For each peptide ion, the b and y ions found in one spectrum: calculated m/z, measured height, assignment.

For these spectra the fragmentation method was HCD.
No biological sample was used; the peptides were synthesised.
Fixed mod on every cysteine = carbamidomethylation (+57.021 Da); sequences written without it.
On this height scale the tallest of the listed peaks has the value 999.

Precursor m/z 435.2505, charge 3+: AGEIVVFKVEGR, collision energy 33
129.066  498 [b_2]
175.119  107 [y_1]
181.095  4 [y_3^2]
230.629  5 [y_4^2]
232.140  414 [y_2]
258.108  347 [b_3]
294.677  222 [y_5^2]
361.183  266 [y_3]
368.211  471 [y_6^2]
371.193  26 [b_4]
417.745  457 [y_7^2]
460.251  706 [y_4]
467.279  487 [y_8^2]
523.821  190 [y_9^2]
588.343  661 [y_10^2]
588.346  661 [y_5]
616.854  191 [y_11^2]
735.415  999 [y_6]
834.483  664 [y_7]
933.552  265 [y_8]
1046.636  32 [y_9]

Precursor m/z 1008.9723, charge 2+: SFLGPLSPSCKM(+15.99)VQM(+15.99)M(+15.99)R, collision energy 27
175.119  95 [y_1]
235.108  300 [b_2]
597.248  234 [y_4]
615.350  118 [b_6]
701.801  171 [y_11^2]
702.382  255 [b_7]
774.881  420 [b_14^2]
799.435  89 [b_8]
806.869  726 [y_13^2]
835.380  999 [y_14^2]
891.922  706 [y_15^2]
965.456  114 [y_16^2]
1174.593  90 [b_11]
1315.562  933 [y_10]
1402.595  343 [y_11]
1548.755  113 [b_14]

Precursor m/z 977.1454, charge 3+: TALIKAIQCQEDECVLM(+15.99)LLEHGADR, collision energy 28
173.092  238 [b_2]
175.119  317 [y_1]
286.176  999 [b_3]
290.146  69 [y_2]
361.183  72 [y_3]
399.260  287 [b_4]
418.204  365 [y_4]
527.355  79 [b_5]
529.258  128 [y_9^2]
555.263  518 [y_5]
585.800  162 [y_10^2]
598.392  402 [b_6]
684.306  496 [y_6]
711.476  364 [b_7]
715.350  123 [y_12^2]
750.872  152 [b_13^2]
779.871  137 [y_13^2]
797.390  399 [y_7]
830.887  133 [b_14^2]
839.535  160 [b_8]
901.906  61 [y_15^2]
910.474  414 [y_8]
936.963  82 [b_16^2]
965.935  72 [y_16^2]
1010.481  108 [b_17^2]
1045.951  229 [y_17^2]
1057.510  361 [y_9]
1109.980  286 [y_18^2]
1127.624  98 [b_10]
1166.522  409 [y_19^2]
1170.594  462 [y_10]
1202.041  567 [y_20^2]
1256.667  87 [b_11]
1266.088  460 [y_21^2]
1269.662  66 [y_11]
1320.645  90 [b_23^2]
1322.630  125 [y_22^2]
1371.694  100 [b_12]
1378.159  105 [b_24^2]
1429.693  98 [y_12]
1500.736  75 [b_13]

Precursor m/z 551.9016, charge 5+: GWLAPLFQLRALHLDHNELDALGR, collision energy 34
175.119  107 [y_1]
232.140  105 [y_2]
244.108  999 [b_2]
345.224  107 [y_3]
357.192  178 [b_3]
416.262  312 [y_4]
428.229  24 [b_4]
512.762  192 [y_9^2]
531.289  426 [y_5]
570.276  52 [y_10^2]
615.003  49 [y_16^3]
626.818  61 [y_11^2]
644.373  275 [y_6]
657.689  110 [y_17^3]
695.347  101 [y_12^2]
706.712  593 [y_18^3]
744.406  541 [y_19^3]
773.415  157 [y_7]
776.757  512 [y_20^3]
800.436  76 [y_21^3]
887.458  180 [y_8]
1024.517  71 [y_9]
1139.544  50 [y_10]